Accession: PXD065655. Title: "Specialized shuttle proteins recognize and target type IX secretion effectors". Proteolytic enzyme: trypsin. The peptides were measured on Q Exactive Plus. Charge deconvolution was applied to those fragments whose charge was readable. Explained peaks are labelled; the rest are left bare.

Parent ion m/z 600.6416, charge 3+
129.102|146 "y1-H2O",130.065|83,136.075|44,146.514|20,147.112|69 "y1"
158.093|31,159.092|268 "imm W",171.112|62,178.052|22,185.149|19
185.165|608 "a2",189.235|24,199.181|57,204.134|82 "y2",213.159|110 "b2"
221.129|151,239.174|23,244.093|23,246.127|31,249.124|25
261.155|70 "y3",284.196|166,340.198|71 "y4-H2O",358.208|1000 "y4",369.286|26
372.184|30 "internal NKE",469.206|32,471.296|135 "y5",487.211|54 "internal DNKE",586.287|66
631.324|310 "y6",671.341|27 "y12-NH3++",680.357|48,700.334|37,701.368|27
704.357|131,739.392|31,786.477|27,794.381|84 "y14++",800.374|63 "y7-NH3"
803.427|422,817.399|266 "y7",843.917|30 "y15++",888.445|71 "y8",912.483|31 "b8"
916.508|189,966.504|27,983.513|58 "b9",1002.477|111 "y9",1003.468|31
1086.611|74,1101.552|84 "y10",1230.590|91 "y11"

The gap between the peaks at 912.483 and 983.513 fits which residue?
Spacing 71.030 -> alanine (A), residue mass 71.037.

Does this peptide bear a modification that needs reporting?
Yes, the peptide bears carbamidomethylation on C11.

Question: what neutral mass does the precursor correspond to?
1798.903 Da = 3 × (m/z − 1.00728).

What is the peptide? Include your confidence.
LVDNKEVNAWC(cam)LPGGK
Match confidence: 99%